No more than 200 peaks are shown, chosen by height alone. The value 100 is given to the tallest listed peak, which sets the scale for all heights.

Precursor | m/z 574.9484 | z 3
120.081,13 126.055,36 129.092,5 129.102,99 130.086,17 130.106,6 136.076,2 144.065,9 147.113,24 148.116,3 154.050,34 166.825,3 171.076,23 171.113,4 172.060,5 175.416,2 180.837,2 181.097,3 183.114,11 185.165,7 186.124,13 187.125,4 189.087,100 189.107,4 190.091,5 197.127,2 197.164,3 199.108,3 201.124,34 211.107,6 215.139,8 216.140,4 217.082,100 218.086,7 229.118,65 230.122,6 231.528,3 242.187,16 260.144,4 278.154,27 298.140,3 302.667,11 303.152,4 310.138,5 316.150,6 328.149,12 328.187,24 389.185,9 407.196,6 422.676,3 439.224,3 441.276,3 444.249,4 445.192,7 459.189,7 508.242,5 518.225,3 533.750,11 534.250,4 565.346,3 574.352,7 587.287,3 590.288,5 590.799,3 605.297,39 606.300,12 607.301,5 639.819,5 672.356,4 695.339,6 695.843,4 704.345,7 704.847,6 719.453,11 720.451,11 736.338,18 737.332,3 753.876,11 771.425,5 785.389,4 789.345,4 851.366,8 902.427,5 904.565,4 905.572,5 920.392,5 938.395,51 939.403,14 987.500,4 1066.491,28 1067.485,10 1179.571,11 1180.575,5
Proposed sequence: SEVEVLKSDMPTEMK 0.99
Elemental formula: C72H123N17O27S2
Calculated mass: 1721.8216 Da
Precursor error: +1.0 ppm
Intensity explained: 75%
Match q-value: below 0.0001
Protein match: Tegumental protein (EmuJ_000372400, A0A068XW45)
Matched peaks:
  189.087 a2
  217.082 b2
  129.102 y1-H2O
  229.118 internal-EV
  938.395 y8
  605.297 y5
  201.124 internal-EV-CO
  1066.491 y9
  278.154 y2
  147.113 y1
  328.187 internal-VEV
  736.338 y6
  130.086 y1-NH3
  242.187 internal-LK
  939.403 y8+i
  606.300 y5+i
  328.149 internal-PTE
  1179.571 y10
  533.750 y9^2
  753.876 y13^2
  1067.485 y9+i
  389.185 y3-H2O
  851.366 y7
  704.345 y12^2
  445.192 b4
  459.189 internal-MPTE
  218.086 b2+i
  695.339 y12-H2O^2
  316.150 b3
  130.106 y1-H2O+i
  211.107 internal-EV-H2O
  230.122 internal-EV+i
  407.196 y3
  704.847 y12^2+i
  1180.575 y10+i
  310.138 internal-PTE-H2O
  920.392 y8-H2O
  590.288 y10^2
  508.242 y4
  607.301 y5+2i
  639.819 y11^2
  190.091 a2+i
  260.144 y2-H2O
  987.500 b9
  303.152 y5^2
  534.250 y9^2+i
  695.843 y12-H2O^2+i
  171.113 internal-PT-CO
  181.097 internal-PT-H2O
  199.108 internal-PT
  148.116 y1+i
  298.140 b3-H2O
  587.287 y5-H2O

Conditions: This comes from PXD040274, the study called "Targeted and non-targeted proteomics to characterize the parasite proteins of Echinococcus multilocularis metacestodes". This one is from Echinococcus multilocularis. Sample details: material: metacestode vesicle tissue; method: nanoLC C18, Q Exactive, data-dependent label-free. Proteins were proteolysed with trypsin. Peptides were fragmented with HCD.